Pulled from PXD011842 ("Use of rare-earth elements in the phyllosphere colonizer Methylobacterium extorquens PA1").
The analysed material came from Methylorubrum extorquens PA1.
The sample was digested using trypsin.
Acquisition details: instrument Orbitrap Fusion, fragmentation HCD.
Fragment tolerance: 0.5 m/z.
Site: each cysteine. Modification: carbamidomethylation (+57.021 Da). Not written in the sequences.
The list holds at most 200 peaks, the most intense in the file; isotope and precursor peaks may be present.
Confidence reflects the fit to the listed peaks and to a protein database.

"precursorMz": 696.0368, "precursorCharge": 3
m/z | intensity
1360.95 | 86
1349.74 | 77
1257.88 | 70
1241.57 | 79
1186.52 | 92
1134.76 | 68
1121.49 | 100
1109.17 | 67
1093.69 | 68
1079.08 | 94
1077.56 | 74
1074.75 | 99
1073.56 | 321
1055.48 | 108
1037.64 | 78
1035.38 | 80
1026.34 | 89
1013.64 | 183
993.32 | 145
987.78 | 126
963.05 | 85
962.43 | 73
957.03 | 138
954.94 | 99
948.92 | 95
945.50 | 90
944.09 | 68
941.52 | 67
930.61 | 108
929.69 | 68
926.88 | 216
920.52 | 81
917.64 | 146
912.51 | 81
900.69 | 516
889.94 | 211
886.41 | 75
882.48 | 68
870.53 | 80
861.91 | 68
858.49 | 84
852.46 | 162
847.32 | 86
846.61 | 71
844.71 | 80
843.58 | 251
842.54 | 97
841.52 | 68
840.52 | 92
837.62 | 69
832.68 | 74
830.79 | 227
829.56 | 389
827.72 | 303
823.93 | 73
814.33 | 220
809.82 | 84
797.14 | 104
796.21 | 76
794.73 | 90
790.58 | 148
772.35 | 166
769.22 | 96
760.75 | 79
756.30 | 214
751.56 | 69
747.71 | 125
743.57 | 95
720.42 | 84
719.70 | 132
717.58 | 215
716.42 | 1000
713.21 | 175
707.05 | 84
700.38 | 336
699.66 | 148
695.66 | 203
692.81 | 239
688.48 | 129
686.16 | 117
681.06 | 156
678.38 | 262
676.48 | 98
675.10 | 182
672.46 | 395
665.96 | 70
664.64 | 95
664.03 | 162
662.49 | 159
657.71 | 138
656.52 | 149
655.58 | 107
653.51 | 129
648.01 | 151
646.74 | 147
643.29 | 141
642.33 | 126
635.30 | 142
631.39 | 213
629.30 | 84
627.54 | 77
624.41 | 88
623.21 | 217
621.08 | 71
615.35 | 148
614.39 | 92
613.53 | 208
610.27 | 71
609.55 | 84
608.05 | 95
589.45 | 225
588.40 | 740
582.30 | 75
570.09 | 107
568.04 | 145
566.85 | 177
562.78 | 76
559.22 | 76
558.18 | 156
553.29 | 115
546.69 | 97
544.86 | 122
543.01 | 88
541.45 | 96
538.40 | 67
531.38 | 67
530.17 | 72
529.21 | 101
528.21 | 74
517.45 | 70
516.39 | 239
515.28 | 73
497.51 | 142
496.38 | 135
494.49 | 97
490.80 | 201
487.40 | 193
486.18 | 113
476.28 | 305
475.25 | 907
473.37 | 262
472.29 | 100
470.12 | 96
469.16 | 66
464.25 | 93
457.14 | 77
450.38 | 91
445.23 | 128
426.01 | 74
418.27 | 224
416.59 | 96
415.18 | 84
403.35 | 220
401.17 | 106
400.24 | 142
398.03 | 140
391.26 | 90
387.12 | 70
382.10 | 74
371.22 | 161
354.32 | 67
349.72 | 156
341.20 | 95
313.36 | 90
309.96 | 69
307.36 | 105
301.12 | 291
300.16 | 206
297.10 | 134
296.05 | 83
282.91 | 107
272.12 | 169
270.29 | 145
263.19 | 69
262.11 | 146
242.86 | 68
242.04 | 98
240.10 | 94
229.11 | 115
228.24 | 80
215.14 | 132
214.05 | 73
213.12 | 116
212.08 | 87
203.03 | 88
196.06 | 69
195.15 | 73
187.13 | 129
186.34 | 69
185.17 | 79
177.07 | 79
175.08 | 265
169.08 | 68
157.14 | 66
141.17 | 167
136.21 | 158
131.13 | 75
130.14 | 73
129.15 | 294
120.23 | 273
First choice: LWDDGLSASQIALQIGGVSR
Confidence: very high
Precursor mass error: +1.5 ppm | Backbone bonds with an ion: 14 of 19 | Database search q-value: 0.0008 | Neutral mass: 2085.089 Da | Order not shown by the fragments: L1-W2, D4-L6, S7-A8, G17-V18
Assigned peaks: 157.14 is y1-H2O, 175.08 is y1, 262.11 is y2, 300.16 is b2, 400.24 is y4-H2O, 415.18 is b3, 418.27 is y4, 475.25 is y5, 476.28 is y5 iso1, 588.40 is y6, 589.45 is y6 iso1, 700.38 is b6, 716.42 is y7, 717.58 is y7 iso1, 827.72 is y17-H2O++, 829.56 is y8, 858.49 is b8, 900.69 is y9, 945.50 is b9, 1013.64 is y10, 1073.56 is b10, 1074.75 is b10 iso1